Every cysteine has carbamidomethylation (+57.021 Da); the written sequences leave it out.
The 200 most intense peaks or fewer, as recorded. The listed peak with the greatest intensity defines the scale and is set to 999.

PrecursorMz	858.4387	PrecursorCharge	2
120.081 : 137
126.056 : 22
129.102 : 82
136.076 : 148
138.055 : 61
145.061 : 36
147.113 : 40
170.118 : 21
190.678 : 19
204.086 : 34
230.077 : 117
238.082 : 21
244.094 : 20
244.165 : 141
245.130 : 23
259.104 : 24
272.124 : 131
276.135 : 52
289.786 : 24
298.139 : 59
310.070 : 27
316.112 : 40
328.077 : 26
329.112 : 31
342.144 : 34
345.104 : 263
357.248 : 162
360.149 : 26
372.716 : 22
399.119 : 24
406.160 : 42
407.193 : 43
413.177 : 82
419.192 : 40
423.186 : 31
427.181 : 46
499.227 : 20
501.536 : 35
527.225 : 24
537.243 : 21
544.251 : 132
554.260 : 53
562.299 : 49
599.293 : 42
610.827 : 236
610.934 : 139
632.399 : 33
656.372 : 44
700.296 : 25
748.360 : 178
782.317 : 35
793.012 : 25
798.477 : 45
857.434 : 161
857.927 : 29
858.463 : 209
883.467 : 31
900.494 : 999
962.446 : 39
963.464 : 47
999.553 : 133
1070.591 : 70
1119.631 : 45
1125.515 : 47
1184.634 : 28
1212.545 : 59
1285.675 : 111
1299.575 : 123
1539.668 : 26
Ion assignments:
ion	m/z
y1	147.113
y3	357.248
y6	656.372
y8	900.494
y9	999.553
y10	1070.591
y11	1184.634
y12	1285.675
b2	145.061
b3	259.104
b4	360.149
y1-H2O	129.102
y8-NH3	883.467
b4-H2O	342.144
b5-H2O	413.177
b8-NH3	700.296
int(PFNNA)	544.251
immonium F	120.081
Putative peptide: SGNTATNAVPFNNAPLK [0.99]
Chemical formula: C74H118N22O25; Calculated monoisotopic mass: 1714.8638 Da; Matched intensity: 40%; Source protein: FCP1 homology domain-containing protein (Tb10.389.1370, Q389A7); Position in protein: 8-24; Precursor neutral mass: 1714.863 Da; Residues whose order the peaks leave open: S1-G2, P10-F11, N12-A14, P15-L16

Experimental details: Sample organism: Trypanosoma brucei. Digest: trypsin. The peptides were measured on Q Exactive. Fragment peaks have been charge-reduced to 1+ wherever their charge could be determined.